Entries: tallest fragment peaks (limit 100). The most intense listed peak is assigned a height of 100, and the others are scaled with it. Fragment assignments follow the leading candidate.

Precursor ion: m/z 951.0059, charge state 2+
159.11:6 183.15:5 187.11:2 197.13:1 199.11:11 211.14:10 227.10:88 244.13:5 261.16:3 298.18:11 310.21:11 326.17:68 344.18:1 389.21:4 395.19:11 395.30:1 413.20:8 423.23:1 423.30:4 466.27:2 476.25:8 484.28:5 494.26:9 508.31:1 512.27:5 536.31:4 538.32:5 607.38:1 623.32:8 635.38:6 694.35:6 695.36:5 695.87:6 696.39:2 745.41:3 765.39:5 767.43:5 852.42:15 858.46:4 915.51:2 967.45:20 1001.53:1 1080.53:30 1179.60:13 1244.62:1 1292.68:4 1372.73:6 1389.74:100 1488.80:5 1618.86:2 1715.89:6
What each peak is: 261.16: y2 +NK; 389.21: y4 +GA; 476.25: y5 +S; 623.32: y6 +F; 694.35: y7 +A; 765.39: y8 +A; 852.42: y9 +S; 967.45: y10 +D; 1080.53: y11 +I; 1179.60: y12 +V; 1292.68: y13 +L; 1389.74: y14 +P; 695.36: y14^2+; 1488.80: y15 +V; 187.11: b2 +SV; 413.20: b4 +PE; 512.27: b5 +V; 244.13: y2-NH3; 1372.73: y14-NH3; 395.19: b4-H2O; 494.26: b5-H2O; 159.11: a2; 484.28: a5; 183.15: int(PL-CO); 197.13: int(VP); 199.11: int(PE-CO); 211.14: int(PL); 227.10: int(PE); 310.21: int(VPL); 326.17: int(VPE); 423.30: int(PLVI); 536.31: int(PEVPL); 538.32: int(PLVID); 635.38: int(PEVPLV)
Best match: SVPEVPLVIDSAAFSGANK
Estimated probability: 99%
Formula: C85H137N21O28
Precursor error: +1.6 ppm
Organism: Sordaria macrospora
Precursor neutral mass: 1899.997 Da
Cleavage: one end was not made by the enzyme
Residues whose order the peaks leave open: S1-V2, P3-E4, G16-A17, N18-K19

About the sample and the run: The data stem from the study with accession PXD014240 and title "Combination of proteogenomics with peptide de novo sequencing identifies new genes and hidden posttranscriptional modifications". The sample comes from Sordaria macrospora. Sample conditions: strain: R19027 (wild type); genotype: wild type; genome: PRJNA391581; material: mycelium; time: 7 days; medium: BMM liquid medium; method: trypsin digestion, pH 8. Enzymatic digestion was performed using trypsin.